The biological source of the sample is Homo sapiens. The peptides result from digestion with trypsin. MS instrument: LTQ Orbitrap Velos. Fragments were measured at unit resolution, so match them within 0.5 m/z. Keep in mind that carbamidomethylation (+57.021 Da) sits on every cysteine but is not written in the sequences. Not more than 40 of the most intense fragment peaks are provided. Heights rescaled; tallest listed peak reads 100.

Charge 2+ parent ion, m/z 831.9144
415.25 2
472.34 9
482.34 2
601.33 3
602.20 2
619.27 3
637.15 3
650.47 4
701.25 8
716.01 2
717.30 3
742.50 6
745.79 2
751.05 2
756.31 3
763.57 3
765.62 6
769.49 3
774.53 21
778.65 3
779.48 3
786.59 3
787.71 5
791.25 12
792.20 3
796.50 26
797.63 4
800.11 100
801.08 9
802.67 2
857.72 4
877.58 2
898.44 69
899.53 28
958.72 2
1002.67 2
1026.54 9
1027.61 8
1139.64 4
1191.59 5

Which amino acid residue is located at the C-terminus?
Arginine, symbol R.

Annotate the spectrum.
y8 (898.44), y8 iso1 (899.53), y13²⁺ (774.53), y9 (1026.54), y4 (472.34), y9 iso1 (1027.61), b10 (1191.59), y10 (1139.64), y11²⁺ (650.47), y5 (601.33), b5-H2O (619.27), b5 (637.15)

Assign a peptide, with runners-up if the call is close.
DM[+15.9949]TCLKPSIESPLR
Conf.: 99%

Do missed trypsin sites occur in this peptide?
None.